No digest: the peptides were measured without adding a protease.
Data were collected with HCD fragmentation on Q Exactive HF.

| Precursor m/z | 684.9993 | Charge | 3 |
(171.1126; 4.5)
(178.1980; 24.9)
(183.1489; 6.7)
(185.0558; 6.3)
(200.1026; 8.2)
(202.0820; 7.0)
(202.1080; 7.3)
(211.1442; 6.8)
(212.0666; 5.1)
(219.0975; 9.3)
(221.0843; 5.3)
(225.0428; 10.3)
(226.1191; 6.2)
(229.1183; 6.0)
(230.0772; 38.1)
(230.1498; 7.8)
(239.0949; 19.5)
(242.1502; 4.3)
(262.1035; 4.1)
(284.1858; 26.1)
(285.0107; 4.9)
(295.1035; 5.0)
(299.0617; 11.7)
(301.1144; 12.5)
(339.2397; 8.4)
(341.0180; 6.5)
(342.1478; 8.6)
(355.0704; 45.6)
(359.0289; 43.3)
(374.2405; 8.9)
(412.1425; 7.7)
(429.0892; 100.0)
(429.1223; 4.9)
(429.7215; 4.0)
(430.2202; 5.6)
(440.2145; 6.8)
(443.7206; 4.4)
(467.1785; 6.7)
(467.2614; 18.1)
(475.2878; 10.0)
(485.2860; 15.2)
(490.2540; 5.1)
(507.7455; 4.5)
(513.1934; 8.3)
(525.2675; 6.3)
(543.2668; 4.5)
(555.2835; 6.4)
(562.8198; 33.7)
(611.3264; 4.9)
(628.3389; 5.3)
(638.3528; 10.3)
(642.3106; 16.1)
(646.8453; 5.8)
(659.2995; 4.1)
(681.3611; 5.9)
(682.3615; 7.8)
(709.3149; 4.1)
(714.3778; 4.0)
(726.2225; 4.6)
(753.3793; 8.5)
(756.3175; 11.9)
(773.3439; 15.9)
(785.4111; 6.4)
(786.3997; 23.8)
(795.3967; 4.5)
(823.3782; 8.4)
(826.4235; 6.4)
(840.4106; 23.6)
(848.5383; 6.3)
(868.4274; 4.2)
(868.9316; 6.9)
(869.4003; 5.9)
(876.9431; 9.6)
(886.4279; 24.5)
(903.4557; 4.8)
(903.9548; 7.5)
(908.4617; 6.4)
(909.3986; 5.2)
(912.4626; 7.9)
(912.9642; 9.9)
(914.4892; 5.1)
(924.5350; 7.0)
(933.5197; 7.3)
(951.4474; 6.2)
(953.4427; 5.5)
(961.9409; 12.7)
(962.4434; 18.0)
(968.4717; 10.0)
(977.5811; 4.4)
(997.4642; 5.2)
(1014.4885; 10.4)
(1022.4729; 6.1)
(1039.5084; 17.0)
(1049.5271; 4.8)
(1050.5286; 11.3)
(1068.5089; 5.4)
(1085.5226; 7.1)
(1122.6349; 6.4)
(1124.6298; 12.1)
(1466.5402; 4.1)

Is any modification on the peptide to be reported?
No, nothing to report.

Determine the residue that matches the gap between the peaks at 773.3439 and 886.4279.
The residue mass of leucine or isoleucine (L/I) is 113.0841, which matches the gap of 113.0840.

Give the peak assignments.
374.2405 = y3, 475.2878 = y4, 638.3528 = y5, 753.3793 = y6, 840.4106 = y7, 968.4717 = y8, 1039.5084 = y9, 826.4235 = y14(2+), 876.9431 = y15(2+), 912.4626 = y16(2+), 230.0772 = b2, 301.1144 = b3, 659.2995 = b6, 773.3439 = b7, 886.4279 = b8, 443.7206 = b8(2+), 1014.4885 = b9, 507.7455 = b9(2+), 1085.5226 = b10, 543.2668 = b10(2+), 229.1183 = y2-NH3, 823.3782 = y7-NH3, 951.4474 = y8-NH3, 1022.4729 = y9-NH3, 903.4557 = y16-H2O(2+), 903.9548 = y16-NH3(2+), 212.0666 = b2-H2O, 513.1934 = b5-H2O, 756.3175 = b7-NH3, 869.4003 = b8-NH3, 997.4642 = b9-NH3, 202.0820 = a2, 467.1785 = internal SDYT, 912.9642 = y16(2+) iso1

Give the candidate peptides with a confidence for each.
DNATEKNIQAQSDYTKNL
Assignment confidence: high, 99%